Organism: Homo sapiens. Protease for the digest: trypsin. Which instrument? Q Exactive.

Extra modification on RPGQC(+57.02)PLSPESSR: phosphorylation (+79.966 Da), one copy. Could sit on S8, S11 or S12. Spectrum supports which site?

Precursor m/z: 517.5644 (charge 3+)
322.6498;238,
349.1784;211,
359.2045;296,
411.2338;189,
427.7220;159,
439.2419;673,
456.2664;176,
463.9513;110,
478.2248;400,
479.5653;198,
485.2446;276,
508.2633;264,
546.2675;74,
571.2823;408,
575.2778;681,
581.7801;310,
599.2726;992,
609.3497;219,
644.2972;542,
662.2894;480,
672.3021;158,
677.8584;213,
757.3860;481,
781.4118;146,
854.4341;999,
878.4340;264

On the basis of y3 at 349.1784, y4 at 478.2248 and y5 at 575.2778, the site that fits is S8, not S11. S8 fits y3 at 349.1784, y4 at 478.2248 and y5 at 575.2778; the alternative, S12, fails to. The answer is S8, corresponding to RPGQC(+57.02)PLS(+79.97)PESSR.

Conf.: very strong
Explained peaks: 322.6498 y6-H3PO4(2+); 349.1784 y3; 427.7220 y8-H3PO4(2+); 439.2419 b4; 478.2248 y4; 575.2778 y5; 599.2726 b5; 644.2972 y6-H3PO4; 757.3860 y7-H3PO4; 854.4341 y8-H3PO4; 878.4340 b8-H3PO4